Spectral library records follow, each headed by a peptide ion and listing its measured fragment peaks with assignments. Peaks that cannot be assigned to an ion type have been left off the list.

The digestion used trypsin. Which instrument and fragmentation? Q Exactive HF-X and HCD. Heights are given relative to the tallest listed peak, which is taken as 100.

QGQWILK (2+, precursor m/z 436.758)
101.073	27	a1
129.104	73	y1-H2O
130.088	52	y1-NH3
147.115	100	y1
159.094	34	imm. W
169.064	12	b2-NH3
186.090	16	b2
242.189	12	y2-H2O
260.200	79	y2
272.179	16	int. WI-CO
297.123	37	b3-NH3
300.174	8	int. WI
373.286	30	y3
427.754	78	precursor-H2O++
482.218	18	b4-H2O
483.204	30	b4-NH3
559.367	30	y4
595.307	23	b5-H2O
708.389	9	b6-H2O
726.402	8	b6
744.452	12	y6
Confidence: secure

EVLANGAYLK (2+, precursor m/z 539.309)
102.057	7	a1
129.104	66	y1-H2O
130.088	26	y1-NH3
136.078	39	imm. Y
147.115	47	y1
157.136	14	int. LA-CO
185.131	12	int. LA
201.126	100	a2
211.111	13	b2-H2O
229.121	39	b2
235.111	10	int. AY
243.112	11	int. ANG
260.201	15	y2
292.134	6	int. GAY
324.196	29	b3-H2O
423.265	16	y3
494.306	6	y4
551.326	30	y5
665.371	64	y6
719.384	8	y7-NH3
736.409	60	y7
849.494	54	y8
Confidence: secure

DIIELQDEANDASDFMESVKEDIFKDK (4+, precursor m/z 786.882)
101.072	6	imm. Q
102.056	10	imm. E
104.055	6	imm. M
120.083	16	imm. F
129.104	11	y1-H2O
147.114	6	y1
199.183	7	int. II-CO
201.126	100	a2
215.142	14	int. IE-CO
225.126	8	int. IE-H2O
227.178	6	int. II
229.121	60	b2
230.080	6	int. ND
242.153	14	int. LQ
243.137	29	int. IE
244.096	6	int. QD
245.079	12	int. DE
262.143	8	y2
301.121	6	int. AND
342.207	26	b3
356.220	9	int. IIE
357.181	6	int. LQD
390.239	6	y3
471.251	32	b4
486.229	7	int. ELQD
537.311	6	y4
584.337	10	b5
734.878	10	y12++
808.418	13	y13++
827.429	6	b7
865.923	12	y14++
909.446	46	y15++
944.964	30	y16++
956.457	8	b8
1002.485	22	y17++
1022.560	6	y8
1050.999	7	y18-NH3++
1059.499	25	y18++
1086.508	10	y19-NH3++
1095.028	18	y19++
1159.543	7	y20++
1217.066	17	y21++
Confidence: secure

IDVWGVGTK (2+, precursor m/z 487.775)
129.104	55	y1-H2O
130.088	65	y1-NH3
147.115	100	y1
159.093	13	imm. W
201.126	44	a2
229.122	67	b2
305.186	29	y3
404.257	11	y4
458.206	8	int. DVWG
461.278	54	y5
647.361	76	y6
746.430	60	y7
861.457	64	y8
Confidence: secure

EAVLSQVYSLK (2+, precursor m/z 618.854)
101.072	7	imm. Q
102.057	21	a1
129.104	16	y1-H2O
136.078	100	imm. Y
147.115	19	y1
173.094	25	a2
183.078	15	b2-H2O
201.090	63	b2
282.150	16	b3-H2O
300.160	34	b3
329.189	7	int. LSQ
347.232	20	y3
510.300	26	y4
609.369	15	y5
737.431	14	y6
824.461	81	y7
937.548	52	y8
1036.618	11	y9
Confidence: secure